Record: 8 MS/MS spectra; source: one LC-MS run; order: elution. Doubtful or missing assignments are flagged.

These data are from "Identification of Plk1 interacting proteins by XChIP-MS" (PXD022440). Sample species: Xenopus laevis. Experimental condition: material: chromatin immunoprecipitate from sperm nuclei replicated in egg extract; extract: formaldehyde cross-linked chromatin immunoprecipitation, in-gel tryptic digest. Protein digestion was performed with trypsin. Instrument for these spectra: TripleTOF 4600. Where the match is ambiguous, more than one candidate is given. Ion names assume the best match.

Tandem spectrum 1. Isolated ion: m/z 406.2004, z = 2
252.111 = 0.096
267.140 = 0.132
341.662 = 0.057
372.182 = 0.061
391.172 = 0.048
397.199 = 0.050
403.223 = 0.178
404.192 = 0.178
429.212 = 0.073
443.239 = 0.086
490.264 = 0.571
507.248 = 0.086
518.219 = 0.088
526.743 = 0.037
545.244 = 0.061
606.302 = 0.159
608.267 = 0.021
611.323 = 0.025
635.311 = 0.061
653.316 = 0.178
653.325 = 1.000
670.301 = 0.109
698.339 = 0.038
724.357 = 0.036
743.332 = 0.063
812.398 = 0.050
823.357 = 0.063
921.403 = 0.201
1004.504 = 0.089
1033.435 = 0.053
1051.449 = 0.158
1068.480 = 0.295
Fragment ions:
precursor-H2O++ 397.199
y3 403.223
y4 490.264
y5-H2O 635.311
y5 653.325
y6 724.357
Top hit: SAYSLDR
Confidence in the match: fairly high
Elemental formula: C34H54N10O13 | Theoretical neutral mass: 810.3872 Da | Explained intensity: 43% | Neutral mass: 810.386 Da

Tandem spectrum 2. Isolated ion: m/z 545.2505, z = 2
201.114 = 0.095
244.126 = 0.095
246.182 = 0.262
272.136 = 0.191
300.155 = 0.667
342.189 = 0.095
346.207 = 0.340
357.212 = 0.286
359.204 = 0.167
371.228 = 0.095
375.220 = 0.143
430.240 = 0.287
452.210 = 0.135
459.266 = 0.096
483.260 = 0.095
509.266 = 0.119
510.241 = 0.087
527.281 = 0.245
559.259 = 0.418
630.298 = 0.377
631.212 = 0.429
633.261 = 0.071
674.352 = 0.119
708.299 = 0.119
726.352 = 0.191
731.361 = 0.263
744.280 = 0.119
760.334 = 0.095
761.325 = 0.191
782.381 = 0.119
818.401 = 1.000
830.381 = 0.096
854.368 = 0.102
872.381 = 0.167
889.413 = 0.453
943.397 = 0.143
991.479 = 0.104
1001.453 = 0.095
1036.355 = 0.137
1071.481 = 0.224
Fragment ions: nothing assigned
Top hit: not identified
Neutral mass: 1088.486 Da

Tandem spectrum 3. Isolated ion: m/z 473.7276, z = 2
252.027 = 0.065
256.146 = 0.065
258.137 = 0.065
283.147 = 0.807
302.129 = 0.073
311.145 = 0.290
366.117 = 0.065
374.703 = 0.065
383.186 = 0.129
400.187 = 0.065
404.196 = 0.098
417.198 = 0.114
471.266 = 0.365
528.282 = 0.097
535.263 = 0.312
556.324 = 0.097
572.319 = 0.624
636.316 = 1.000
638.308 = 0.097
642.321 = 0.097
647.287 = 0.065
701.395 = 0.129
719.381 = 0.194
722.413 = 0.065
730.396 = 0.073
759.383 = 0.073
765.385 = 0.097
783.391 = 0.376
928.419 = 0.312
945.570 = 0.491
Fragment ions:
a2 283.147
b2 311.145
y7-H2O++ 383.186
y3-NH3 404.196
y5-CH4SO 471.266
y5 535.263
y6-CH4SO 572.319
y6 636.316
y7-CH4SO 719.381
y7-H2O 765.385
y7 783.391
Top hit: YFTGGVM(ox)R
Confidence in the match: low
Neutral mass: 945.441 Da

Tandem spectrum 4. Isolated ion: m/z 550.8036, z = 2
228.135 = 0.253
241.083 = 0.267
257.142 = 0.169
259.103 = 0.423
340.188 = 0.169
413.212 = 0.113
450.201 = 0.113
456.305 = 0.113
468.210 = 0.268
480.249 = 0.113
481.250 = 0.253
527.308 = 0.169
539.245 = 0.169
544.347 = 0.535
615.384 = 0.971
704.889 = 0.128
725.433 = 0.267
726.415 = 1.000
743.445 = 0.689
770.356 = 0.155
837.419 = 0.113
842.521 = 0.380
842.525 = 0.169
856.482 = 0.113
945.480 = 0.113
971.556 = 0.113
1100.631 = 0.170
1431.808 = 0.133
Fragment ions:
internal-VQ 228.135
b2-H2O 241.083
b4-H2O 468.210
b5-H2O 539.245
y5 544.347
y6 615.384
y7-NH3 726.415
y7 743.445
b8-H2O 837.419
y8 842.521
y9 971.556
Top hit: EEVQAANIVK
Confidence in the match: high
Elemental formula: C47H81N13O17 | Theoretical neutral mass: 1099.5873 Da | Explained intensity: 62% | Source protein: Tyrosine-protein kinase BAZ1B (XELAEV_18011800mg, A0A974DMJ9) | Neutral mass: 1099.593 Da

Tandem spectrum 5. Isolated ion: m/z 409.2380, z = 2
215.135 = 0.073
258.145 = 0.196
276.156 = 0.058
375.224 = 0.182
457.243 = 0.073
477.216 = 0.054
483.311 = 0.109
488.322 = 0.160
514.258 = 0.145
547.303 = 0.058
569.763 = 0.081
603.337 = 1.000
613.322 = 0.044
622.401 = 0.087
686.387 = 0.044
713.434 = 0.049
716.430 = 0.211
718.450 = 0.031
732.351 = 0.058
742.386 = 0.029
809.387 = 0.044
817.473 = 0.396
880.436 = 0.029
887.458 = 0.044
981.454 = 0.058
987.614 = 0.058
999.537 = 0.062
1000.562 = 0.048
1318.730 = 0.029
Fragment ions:
y2-H2O 258.145
y2 276.156
y3 375.224
y5 603.337
y6 716.430
Top hit: TLDIVEK
Confidence in the match: medium
Neutral mass: 816.461 Da

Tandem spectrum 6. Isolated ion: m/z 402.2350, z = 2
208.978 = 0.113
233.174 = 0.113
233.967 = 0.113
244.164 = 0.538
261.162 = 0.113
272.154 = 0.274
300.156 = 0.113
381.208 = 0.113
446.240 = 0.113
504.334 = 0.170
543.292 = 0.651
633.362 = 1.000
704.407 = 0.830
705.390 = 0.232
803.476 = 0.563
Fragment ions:
y2 244.164
internal-IF 261.162
b3 300.156
y5 633.362
y6 704.407
Top hit: VAEIFPK
Confidence in the match: medium
Neutral mass: 802.455 Da

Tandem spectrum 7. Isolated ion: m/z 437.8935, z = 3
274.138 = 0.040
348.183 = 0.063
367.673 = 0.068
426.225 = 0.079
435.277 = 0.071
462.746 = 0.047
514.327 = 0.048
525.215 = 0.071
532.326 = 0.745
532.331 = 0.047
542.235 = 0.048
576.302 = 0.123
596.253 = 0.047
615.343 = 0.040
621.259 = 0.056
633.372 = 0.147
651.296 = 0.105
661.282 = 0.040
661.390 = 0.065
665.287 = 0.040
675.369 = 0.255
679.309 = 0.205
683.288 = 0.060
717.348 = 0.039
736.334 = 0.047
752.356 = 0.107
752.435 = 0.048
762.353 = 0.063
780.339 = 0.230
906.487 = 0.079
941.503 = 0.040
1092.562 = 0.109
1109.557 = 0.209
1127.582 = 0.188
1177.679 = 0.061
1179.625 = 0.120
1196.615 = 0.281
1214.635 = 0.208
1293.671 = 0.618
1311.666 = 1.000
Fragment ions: nothing assigned
Top hit: no peptide assigned
Neutral mass: 1310.659 Da

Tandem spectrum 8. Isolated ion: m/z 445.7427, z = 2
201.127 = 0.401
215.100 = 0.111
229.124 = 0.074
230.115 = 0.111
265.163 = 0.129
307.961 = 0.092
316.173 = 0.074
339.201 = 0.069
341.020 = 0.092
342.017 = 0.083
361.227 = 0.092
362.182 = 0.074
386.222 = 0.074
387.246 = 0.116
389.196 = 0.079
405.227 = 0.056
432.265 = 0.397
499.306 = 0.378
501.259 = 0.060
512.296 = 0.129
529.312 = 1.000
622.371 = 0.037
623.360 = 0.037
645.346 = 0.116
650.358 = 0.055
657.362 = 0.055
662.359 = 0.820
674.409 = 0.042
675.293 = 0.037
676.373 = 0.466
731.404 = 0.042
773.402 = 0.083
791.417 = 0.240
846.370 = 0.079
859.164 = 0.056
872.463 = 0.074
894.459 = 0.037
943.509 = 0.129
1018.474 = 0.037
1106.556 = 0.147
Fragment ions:
b2 215.100
y5++ 265.163
y3 361.227
b3 362.182
y4 432.265
y5-NH3 512.296
y5 529.312
y6 676.373
y7-H2O 773.402
y7 791.417
Top hit: VDFPASVR
Confidence in the match: medium
Neutral mass: 889.471 Da